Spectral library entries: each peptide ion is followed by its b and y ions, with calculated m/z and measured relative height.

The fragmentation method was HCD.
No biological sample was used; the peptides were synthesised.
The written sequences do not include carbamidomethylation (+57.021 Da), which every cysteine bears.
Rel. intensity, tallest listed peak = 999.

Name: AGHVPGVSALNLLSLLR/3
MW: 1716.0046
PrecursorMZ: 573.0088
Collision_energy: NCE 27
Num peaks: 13
266.125 152 b3
288.203 153 y2
365.193 145 b4
388.706 287 b9++
445.248 250 b10++
488.319 684 y4
502.270 338 b11++
558.812 249 b12++
601.403 999 y5
714.487 350 y6
776.405 332 b9
828.530 446 y7
1003.532 247 b11

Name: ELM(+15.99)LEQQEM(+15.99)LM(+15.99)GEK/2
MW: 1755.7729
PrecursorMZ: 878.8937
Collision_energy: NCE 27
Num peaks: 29
147.113 195 y1
243.134 175 b2
276.155 60 y2
333.177 644 y3
390.169 999 b3
480.212 382 y4
503.253 199 b4
563.249 43 y9++
593.296 283 y5
627.771 29 y10++
632.296 230 b5
684.313 78 y11++
740.332 312 y6
757.830 344 y12++
760.355 88 b6
814.372 38 y13++
869.374 451 y7
888.413 65 b7
997.433 489 y8
1017.456 54 b8
1125.491 666 y9
1164.491 41 b9
1254.534 553 y10
1277.575 30 b10
1367.618 358 y11
1424.611 26 b11
1481.632 6 b12
1514.654 32 y12
1610.675 9 b13

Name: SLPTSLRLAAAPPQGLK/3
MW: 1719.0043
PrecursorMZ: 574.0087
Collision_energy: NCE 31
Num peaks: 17
147.113 43 y1
201.123 115 b2
260.197 15 y2
317.218 43 y3
320.195 86 y6++
355.713 7 y7++
542.330 71 y5
561.343 9 y11++
617.885 28 y12++
639.382 271 y6
661.401 374 y13++
710.420 37 y7
711.925 471 y14++
760.451 999 y15++
781.457 34 y8
965.578 11 y10
1321.795 5 y13

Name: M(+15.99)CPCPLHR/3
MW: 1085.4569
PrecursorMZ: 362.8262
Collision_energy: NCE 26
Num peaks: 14
156.593 33 y2++
175.119 189 y1
261.661 149 y4++
308.073 165 b2
312.178 496 y2
341.676 163 y5++
390.203 818 y6++
405.126 40 b3
425.262 154 y3
470.218 95 y7++
522.315 999 y4
565.157 122 b4
662.209 7 b5
682.345 119 y5

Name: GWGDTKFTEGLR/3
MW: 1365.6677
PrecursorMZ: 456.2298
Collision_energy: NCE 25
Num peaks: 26
173.116 1 y3++
175.119 19 y1
237.637 1 y4++
244.108 218 b2
288.161 3 y5++
288.203 3 y2
301.130 6 b3
323.153 1 b6++
345.224 45 y3
361.695 4 y6++
416.156 3 b4
425.743 39 y7++
447.211 1 b8++
474.267 40 y4
476.267 220 y8++
517.204 2 b5
533.780 46 y9++
562.291 999 y10++
575.315 83 y5
645.299 2 b6
655.330 3 y11++
722.383 131 y6
792.367 2 b7
850.478 11 y7
893.415 1 b8
951.526 3 y8